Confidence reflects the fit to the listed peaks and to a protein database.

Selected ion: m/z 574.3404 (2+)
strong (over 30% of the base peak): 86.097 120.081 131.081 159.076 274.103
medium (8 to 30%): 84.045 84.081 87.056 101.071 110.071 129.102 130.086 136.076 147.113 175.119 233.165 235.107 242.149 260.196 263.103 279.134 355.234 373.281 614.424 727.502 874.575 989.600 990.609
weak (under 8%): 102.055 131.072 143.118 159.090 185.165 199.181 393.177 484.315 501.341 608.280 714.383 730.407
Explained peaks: 147.113 is y1 | 260.196 is y2 | 373.281 is y3 | 501.341 is y4 | 614.424 is y5 | 727.502 is y6 | 874.575 is y7 | 989.600 is y8 | 159.076 is b2 | 274.103 is b3 | 129.102 is y1-H2O | 130.086 is y1-NH3 | 484.315 is y4-NH3 | 131.081 is a2 | 235.107 is int. DF-CO | 242.149 is int. LQ | 263.103 is int. DF | 355.234 is int. LLQ | 84.045 is imm. Q-NH3 | 84.081 is imm. K-NH3 | 86.097 is imm. L/I | 101.071 is imm. Q | 120.081 is imm. F | 990.609 is y8 isotope
Peptide matches:
#1 SADFLLQLLK	very high, 99%
Monoisotopic mass: 1146.6649 Da | Mass error: +1.2 ppm | Matched intensity: 82% | Bonds covered: 8 of 9 | Protein match: Large ribosomal subunit protein uL22 (RpL17, Q0PXV9) | Residues the ladder does not order: S1-A2

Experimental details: Sample origin: Diaphorina citri. Proteins were cut into peptides with trypsin. Instrument of acquisition: Q Exactive.